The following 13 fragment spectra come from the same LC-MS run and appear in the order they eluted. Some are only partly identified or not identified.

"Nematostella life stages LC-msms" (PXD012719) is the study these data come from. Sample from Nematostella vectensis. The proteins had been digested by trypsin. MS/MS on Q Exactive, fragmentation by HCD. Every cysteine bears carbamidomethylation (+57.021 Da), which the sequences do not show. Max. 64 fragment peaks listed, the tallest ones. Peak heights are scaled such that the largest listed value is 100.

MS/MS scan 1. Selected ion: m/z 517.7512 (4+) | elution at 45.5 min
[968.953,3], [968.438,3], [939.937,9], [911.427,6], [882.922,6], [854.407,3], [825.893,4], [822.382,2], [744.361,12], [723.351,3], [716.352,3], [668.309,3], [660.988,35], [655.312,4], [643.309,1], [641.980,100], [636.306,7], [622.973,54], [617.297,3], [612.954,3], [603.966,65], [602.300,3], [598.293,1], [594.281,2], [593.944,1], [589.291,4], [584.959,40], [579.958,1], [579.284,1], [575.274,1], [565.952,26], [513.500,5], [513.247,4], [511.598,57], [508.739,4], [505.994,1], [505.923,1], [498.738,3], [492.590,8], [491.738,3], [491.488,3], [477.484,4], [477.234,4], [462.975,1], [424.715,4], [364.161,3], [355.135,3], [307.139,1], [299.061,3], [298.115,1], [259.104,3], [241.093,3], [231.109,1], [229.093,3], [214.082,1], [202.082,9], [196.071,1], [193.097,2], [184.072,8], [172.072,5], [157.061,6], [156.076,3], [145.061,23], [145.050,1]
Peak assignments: none
Candidate: none found
Precursor neutral mass: 2066.976 Da

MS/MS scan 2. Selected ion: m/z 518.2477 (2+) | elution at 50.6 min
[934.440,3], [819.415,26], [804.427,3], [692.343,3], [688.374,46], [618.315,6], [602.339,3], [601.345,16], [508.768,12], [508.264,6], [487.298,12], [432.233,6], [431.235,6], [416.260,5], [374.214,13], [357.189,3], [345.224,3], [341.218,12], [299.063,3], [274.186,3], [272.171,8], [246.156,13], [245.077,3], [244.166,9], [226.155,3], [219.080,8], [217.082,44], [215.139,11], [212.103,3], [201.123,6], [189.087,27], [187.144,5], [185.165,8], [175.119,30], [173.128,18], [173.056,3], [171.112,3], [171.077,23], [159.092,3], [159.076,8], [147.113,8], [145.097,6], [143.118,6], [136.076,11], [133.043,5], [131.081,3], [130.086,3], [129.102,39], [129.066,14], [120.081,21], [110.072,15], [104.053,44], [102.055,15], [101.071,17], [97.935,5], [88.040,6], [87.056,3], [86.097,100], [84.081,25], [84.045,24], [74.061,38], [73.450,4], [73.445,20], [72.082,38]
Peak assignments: a1 (74.061), Q-NH3 immonium (84.045), D immonium (88.040), Q immonium (101.071), Y immonium (136.076), y1 (175.119), a2 (189.087), b2 (217.082), y2 (272.171), y6 (819.415), y7 (934.440)
Candidate: TDQQQYPR
P(correct): 25%
Precursor neutral mass: 1034.481 Da

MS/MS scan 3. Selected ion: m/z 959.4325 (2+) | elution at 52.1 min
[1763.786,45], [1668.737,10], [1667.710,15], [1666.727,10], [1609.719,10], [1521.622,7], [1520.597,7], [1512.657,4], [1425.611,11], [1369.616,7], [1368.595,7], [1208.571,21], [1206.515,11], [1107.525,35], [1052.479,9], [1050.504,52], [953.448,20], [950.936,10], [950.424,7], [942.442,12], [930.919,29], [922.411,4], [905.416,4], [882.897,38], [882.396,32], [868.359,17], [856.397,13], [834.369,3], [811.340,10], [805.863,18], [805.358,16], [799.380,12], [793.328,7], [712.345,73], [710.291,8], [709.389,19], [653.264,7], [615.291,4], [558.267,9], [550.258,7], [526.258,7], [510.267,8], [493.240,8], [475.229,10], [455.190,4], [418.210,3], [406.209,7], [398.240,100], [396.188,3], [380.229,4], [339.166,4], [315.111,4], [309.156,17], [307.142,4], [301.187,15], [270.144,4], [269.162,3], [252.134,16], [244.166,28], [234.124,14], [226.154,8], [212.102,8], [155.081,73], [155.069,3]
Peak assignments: none
Candidate: no reliable match
Precursor neutral mass: 1916.850 Da

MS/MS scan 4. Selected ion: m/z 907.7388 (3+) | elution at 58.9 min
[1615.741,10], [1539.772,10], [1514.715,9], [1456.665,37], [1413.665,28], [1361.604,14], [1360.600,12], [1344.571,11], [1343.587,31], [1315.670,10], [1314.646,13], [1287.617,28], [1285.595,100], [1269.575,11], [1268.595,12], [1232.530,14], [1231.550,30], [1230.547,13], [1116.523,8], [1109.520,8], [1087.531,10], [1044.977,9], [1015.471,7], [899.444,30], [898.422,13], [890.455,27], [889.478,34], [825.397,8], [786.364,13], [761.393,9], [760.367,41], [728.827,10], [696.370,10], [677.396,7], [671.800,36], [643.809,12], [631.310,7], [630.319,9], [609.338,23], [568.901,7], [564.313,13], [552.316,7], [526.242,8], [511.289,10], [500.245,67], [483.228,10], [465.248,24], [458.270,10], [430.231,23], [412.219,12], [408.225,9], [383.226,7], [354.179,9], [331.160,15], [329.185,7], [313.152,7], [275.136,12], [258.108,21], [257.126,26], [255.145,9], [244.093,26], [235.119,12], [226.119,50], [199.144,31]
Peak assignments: none
Candidate: unknown
Precursor neutral mass: 2720.195 Da

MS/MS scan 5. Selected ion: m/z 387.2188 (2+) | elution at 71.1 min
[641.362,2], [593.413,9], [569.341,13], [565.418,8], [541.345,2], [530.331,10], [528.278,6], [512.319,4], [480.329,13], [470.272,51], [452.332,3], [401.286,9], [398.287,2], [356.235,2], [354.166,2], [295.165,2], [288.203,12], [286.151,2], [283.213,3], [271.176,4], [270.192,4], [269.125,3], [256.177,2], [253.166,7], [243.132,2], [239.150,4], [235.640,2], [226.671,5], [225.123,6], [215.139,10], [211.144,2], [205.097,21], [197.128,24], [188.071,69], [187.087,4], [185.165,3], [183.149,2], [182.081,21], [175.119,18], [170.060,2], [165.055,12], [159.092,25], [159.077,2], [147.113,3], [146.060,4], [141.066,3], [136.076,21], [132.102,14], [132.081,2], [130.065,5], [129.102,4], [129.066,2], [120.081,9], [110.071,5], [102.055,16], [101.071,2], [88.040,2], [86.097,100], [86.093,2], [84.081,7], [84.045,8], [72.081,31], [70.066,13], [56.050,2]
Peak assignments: none
Candidate: none found
Precursor neutral mass: 772.423 Da

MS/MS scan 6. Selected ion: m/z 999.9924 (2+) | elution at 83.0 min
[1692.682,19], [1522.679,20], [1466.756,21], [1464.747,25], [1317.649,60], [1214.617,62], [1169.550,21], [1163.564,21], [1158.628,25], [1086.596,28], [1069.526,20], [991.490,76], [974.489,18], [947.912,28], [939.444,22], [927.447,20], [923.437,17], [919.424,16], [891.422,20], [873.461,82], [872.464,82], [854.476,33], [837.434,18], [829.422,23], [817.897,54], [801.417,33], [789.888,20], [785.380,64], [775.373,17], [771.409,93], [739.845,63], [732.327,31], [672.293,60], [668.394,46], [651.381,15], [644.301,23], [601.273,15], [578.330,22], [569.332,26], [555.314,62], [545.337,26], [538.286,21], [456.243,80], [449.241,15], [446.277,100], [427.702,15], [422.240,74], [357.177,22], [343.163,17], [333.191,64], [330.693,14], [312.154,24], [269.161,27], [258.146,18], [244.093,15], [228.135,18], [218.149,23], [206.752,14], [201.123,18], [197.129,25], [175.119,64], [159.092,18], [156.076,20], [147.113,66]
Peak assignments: y1 (147.113), y2-NH3 (201.123), y2 (218.149), EGVG internal (343.163), y4 (422.240), y6 (578.330), a5 (644.301), b5 (672.293), b12 2+ (739.845), b6 (785.380), b14 2+ (817.897), b15 2+ (891.422), precursor-NH3 2+ (991.490), b9 (1163.564), y11 (1214.617), y13 (1464.747)
Candidate: LCFNHLHQLEEGVGFAK
P(correct): 85%
Mods: only the fixed ones
Chemical formula: C90H135N25O25S
Precursor mass error: -4.0 ppm
Bond coverage: 10 of 16
Taxon: Nematostella vectensis
Precursor neutral mass: 1997.970 Da

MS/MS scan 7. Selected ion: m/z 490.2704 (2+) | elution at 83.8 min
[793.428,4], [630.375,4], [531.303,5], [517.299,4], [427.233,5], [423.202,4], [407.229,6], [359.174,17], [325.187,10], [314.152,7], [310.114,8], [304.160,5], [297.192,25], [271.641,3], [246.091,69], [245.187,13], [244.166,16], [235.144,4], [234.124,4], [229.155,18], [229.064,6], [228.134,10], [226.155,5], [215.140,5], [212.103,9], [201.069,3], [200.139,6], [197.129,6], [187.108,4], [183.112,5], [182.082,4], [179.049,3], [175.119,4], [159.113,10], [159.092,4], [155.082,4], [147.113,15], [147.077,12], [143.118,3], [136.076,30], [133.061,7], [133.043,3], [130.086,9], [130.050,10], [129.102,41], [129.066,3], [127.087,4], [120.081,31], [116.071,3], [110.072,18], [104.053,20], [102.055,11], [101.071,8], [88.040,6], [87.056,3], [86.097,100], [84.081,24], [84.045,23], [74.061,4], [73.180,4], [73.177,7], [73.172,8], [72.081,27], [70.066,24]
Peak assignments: V immonium (72.081), L/I immonium (86.097), Y immonium (136.076), W immonium (159.092), a2 (159.113), y1 (175.119), b2 (187.108), y4 (531.303), y5 (630.375), y6 (793.428)
Candidate: SVYVWIGR
P(correct): 45%
Precursor neutral mass: 978.526 Da

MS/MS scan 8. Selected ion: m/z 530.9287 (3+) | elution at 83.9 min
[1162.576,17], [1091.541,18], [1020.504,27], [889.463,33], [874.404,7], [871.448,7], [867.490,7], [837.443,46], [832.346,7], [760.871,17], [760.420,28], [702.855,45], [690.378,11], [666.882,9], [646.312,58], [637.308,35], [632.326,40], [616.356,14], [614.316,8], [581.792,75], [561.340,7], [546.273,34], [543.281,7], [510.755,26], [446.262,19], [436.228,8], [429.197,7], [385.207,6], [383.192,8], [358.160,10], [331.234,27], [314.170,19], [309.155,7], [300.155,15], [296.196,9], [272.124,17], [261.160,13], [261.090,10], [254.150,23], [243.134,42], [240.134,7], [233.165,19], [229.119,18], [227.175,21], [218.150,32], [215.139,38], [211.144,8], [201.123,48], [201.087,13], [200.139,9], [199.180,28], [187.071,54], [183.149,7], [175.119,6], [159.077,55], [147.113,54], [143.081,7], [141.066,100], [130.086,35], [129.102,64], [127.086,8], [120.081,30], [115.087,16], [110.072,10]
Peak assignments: H immonium (110.072), F immonium (120.081), a2 (159.077), y1 (175.119), b2 (187.071), b3 (300.155), ALE internal (314.170), b4 (429.197), y9 2+ (581.792), y10-H2O 2+ (637.308), y10 2+ (646.312), y11 2+ (702.855), y9 (1162.576)
Candidate: DALESRYFPEHAR
P(correct): 45%
Precursor neutral mass: 1589.764 Da

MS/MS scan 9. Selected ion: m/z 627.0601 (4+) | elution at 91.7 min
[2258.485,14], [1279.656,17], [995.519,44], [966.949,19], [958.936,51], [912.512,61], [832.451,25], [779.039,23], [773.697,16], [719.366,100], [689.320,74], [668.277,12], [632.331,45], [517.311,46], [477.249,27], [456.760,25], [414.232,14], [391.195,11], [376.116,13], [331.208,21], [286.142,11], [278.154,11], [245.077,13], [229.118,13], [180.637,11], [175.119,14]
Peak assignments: y1 (175.119), LD internal (229.118), DE internal (245.077), b3 (286.142), y3 (331.208), DEM internal (376.116), GLDK internal (414.232), y5 (517.311), y6 (632.331), y7 (719.366), y21 3+ (779.039), y8 (832.451), y9 (995.519)
Candidate: AVDEMMHGLDKPSVYISDSVGVR
P(correct): 90%
Mods: none
Chemical formula: C107H173N29O36S2
Precursor mass error: +2.9 ppm
Bond coverage: 9 of 22
Taxon: Nematostella vectensis
Precursor neutral mass: 2504.211 Da

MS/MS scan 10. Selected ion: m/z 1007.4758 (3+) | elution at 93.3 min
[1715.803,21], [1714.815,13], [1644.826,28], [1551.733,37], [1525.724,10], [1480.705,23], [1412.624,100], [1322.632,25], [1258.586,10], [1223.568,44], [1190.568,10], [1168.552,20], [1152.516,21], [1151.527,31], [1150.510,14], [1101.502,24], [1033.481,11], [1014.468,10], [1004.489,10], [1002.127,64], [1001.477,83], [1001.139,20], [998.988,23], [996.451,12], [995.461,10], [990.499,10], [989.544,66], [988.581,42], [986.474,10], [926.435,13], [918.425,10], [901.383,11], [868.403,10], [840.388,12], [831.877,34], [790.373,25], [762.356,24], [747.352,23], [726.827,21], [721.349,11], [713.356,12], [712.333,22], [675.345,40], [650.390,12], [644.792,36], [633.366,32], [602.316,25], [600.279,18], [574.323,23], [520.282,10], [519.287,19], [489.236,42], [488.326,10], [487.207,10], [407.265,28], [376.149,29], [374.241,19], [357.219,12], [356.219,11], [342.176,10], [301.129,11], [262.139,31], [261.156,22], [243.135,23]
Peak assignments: none
Candidate: no confident match
Precursor neutral mass: 3019.406 Da

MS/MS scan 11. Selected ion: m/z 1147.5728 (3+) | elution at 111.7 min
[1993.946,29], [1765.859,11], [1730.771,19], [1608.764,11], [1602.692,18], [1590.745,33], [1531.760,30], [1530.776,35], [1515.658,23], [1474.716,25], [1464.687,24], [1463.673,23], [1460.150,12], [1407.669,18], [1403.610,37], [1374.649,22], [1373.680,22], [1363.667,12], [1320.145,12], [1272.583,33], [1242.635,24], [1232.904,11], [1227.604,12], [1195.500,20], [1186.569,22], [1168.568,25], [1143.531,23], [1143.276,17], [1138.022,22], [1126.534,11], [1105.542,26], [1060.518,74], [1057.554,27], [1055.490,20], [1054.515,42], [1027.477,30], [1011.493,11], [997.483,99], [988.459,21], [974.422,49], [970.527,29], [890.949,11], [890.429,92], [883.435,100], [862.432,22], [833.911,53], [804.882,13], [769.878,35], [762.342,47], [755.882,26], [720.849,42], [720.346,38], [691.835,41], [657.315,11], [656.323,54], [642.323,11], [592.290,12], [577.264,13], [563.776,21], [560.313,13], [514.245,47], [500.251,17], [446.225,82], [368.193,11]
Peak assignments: none
Candidate: unidentified
Precursor neutral mass: 3439.697 Da

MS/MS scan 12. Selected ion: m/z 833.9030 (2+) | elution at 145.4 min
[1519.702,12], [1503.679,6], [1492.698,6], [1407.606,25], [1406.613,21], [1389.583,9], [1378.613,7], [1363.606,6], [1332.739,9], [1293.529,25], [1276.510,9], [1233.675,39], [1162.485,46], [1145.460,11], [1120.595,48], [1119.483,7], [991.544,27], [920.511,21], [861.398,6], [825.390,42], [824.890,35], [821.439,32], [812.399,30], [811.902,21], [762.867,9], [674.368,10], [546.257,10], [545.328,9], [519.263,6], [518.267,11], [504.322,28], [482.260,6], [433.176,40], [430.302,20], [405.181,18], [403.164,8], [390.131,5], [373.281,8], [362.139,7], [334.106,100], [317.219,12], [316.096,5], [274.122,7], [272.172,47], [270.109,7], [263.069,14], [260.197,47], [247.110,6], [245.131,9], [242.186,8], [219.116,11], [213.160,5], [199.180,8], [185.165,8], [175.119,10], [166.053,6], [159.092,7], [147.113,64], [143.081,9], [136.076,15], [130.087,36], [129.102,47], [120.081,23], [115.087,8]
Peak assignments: none
Candidate: no reliable match
Precursor neutral mass: 1665.791 Da

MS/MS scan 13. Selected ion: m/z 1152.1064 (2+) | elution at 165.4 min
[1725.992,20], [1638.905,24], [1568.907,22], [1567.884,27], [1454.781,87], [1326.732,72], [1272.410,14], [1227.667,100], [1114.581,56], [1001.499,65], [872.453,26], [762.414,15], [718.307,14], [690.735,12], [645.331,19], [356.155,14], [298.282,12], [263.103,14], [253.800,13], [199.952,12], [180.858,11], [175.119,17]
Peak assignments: none
Candidate: unassigned
Precursor neutral mass: 2302.198 Da